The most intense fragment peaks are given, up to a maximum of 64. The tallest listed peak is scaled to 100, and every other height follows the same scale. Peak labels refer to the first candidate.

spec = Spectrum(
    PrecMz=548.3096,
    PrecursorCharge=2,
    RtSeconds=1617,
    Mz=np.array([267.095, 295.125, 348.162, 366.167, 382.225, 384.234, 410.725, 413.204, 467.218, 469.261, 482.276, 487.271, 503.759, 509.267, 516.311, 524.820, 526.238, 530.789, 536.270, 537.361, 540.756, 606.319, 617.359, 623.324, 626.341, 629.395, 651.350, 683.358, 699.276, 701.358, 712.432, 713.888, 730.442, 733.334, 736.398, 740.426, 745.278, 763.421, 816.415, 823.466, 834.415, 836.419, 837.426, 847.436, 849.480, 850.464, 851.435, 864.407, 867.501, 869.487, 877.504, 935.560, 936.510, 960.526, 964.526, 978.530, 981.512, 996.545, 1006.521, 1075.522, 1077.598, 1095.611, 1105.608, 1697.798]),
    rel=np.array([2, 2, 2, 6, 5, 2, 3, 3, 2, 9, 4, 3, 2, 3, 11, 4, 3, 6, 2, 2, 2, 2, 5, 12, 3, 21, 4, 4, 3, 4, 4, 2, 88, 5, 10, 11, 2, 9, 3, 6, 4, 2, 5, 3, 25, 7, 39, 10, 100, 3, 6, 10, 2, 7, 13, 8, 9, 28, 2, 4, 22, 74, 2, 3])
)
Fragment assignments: y4 (516.311), y5 (629.395), y6 (730.442), y7 (867.501), y8 (996.545), b4 (467.218), b6 (736.398), b7 (851.435), b8 (964.526), y6-H2O (712.432), y7-H2O (849.480), y7-NH3 (850.464), y8-H2O (978.530), b3-H2O (348.162), b7-NH3 (834.415), a8 (936.510), prec (1095.611)
Best candidate: VEHTIRDIL
Confidence: 0.99
Modified residues: none | Formula: C48H82N14O15 | Theoretical neutral mass: 1094.6084 Da | Precursor mass error: -3.4 ppm | Intensity explained: 66% | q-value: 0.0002 | Taxon: Homo sapiens | Order taken from the database: none

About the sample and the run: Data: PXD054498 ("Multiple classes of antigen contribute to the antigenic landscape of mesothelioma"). The sample is from Homo sapiens. Sample details: material: pleural effusion cells; clinical group: epithelioid malignant pleural mesothelioma; extract: HLA class I peptides (W6/32 immunoprecipitation). Take into account that no protease digestion was applied to these peptides. The mass spectrometer used for acquisition was Bruker Daltonics timsTOF series.